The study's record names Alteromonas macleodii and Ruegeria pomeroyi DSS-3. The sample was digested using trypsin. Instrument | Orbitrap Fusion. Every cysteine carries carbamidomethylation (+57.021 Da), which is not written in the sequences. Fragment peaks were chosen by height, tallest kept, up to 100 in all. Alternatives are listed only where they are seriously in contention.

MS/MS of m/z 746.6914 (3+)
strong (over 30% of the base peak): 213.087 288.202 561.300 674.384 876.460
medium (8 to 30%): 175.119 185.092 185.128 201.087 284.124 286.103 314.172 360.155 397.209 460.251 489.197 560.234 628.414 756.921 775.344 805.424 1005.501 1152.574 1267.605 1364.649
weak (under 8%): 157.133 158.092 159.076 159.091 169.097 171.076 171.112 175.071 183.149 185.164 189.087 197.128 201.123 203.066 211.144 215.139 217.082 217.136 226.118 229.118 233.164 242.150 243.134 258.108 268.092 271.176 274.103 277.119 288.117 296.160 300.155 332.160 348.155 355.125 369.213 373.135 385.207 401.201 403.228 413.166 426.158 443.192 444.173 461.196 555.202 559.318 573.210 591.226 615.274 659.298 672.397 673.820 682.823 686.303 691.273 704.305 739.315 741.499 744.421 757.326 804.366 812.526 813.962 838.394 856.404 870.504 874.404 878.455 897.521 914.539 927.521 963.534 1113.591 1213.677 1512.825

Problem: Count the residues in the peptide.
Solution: 21 residues in total.

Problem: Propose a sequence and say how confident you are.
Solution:
1) DSTSAELAVPDFEAMLTGDIR (confidence 99%)

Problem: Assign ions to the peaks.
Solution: 157.13 [int(LA-CO)]; 158.09 [y(1)-NH3]; 159.08 [int(SA)]; 171.08 [int(ST-H2O)]; 171.11 [int(AV)]; 175.07 [a(2)]; 175.12 [y(1)]; 185.09 [int(PD-CO)]; 185.13 [int(LA)]; 189.09 [int(ST)]; 197.13 [int(VP)]; 201.09 [int(AE)]; 201.12 [int(DI-CO)]; 203.07 [b(2)]; 213.09 [int(PD)]; 215.14 [int(LT)]; 229.12 [int(DI)]; 243.13 [int(EL)]; 271.18 [y(2)-NH3]; 274.10 [int(TGD)]; 277.12 [int(FE)]; 286.10 [b(3)-H2O]; 288.12 [int(SAE)]; 288.20 [y(2)]; 296.16 [int(AEL-H2O)]; 314.17 [int(AEL)]; 348.16 [int(FEA)]; 360.16 [int(PDF)]; 373.14 [b(4)-H2O]; 385.21 [int(AELA)]; 401.20 [int(SAEL)]; 403.23 [y(3)]; 444.17 [b(5)-H2O]; 460.25 [y(4)]; 489.20 [int(PDFE)]; 560.23 [int(PDFEA)]; 561.30 [y(5)]; 573.21 [b(6)-H2O]; 591.23 [b(6)]; 673.82 [y(12)-H2O^2]; 674.38 [y(6)]; 682.82 [y(12)^2]; 686.30 [b(7)-H2O]; 691.27 [int(PDFEAM)]; 704.31 [b(7)]; 757.33 [b(8)-H2O]; 775.34 [b(8)]; 805.42 [y(7)]; 856.40 [b(9)-H2O]; 874.40 [b(9)]; 876.46 [y(8)]; 1005.50 [y(9)]; 1152.57 [y(10)]; 1267.61 [y(11)]; 1364.65 [y(12)]

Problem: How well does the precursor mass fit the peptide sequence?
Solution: Error +0.1 ppm vs. calculated m/z 746.6913.